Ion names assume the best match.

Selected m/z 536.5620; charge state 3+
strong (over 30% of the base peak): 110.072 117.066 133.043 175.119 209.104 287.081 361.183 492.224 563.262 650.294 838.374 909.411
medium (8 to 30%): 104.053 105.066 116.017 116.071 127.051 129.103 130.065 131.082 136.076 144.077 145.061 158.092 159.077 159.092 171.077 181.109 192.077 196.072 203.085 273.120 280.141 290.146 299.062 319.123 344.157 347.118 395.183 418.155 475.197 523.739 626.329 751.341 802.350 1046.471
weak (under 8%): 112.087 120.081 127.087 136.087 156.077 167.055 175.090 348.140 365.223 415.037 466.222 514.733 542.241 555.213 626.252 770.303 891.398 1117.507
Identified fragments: 110.072 H immonium | 175.119 y1 | 492.224 y4 | 209.104 int AH | 133.043 C(cam) immonium | 909.411 y9 | 838.374 y8 | 361.183 y3 | 650.294 y6 | 563.262 y5 | 117.066 a2 | 287.081 b3-H2O | 145.061 b2 | 319.123 int C(+57.02)W-CO | 159.092 W immonium | 523.739 y10^2 | 751.341 y7 | 104.053 M immonium | 181.109 int AH-CO | 395.183 int WAH | 1046.471 y10 | 280.141 int AHA | 131.082 int AS-CO | 158.092 y1-NH3 | 347.118 int C(+57.02)W | 273.120 y2-NH3 | 344.157 y3-NH3 | 418.155 int C(+57.02)WA | 159.077 int AS | 127.051 b2-H2O | 203.085 int AM | 290.146 y2 | 475.197 y4-NH3 | 175.090 int AM-CO | 1117.507 y11 | 891.398 y9-H2O | 112.087 R-NH3 immonium | 770.303 b7 | 555.213 int C(+57.02)WAH | 514.733 y10-H2O^2 | 466.222 int WAHA
Match: GSC(+57.02)WAHASTSAMADR
Assignment confidence: 99%
Next best: none close
Modifications: carbamidomethylation on C3
Molecular formula: C64H98N22O23S2
Precursor mass error: +1.6 ppm
Share of listed intensity explained: 83%
Protein match: Cathepsin Z (CTSZ, Q9UBR2)
Residues: 90-104
Taxon: Homo sapiens
Neutral mass: 1606.664 Da

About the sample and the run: In terms of species, the sample is from Homo sapiens. The study asks why the celiac disease associated HLA-DQ variants DQ2.5, DQ2.2 and DQ7.5 carry different disease risks by comparing the self-peptides they present. HLA-DQ molecules were affinity purified from nine EBV-transformed B-lymphoblastoid cell lines, three per DQ type, and the bound peptides were eluted. Each cell line had two biological experiments, each run in triplicate by LC-MS/MS, for label-free relative quantification and binding motif analysis. Conditions of this sample: strain: EBV-transformed B-lymphoblastoid cell line; material: cells; medium: RPMI with 10% fetal calf serum; extract: HLA-DQ bound peptides, anti-DQ affinity purification and acid elution; method: nano-LC C18, Q Exactive data-dependent acquisition, positive mode. Fragmentation technique: HCD.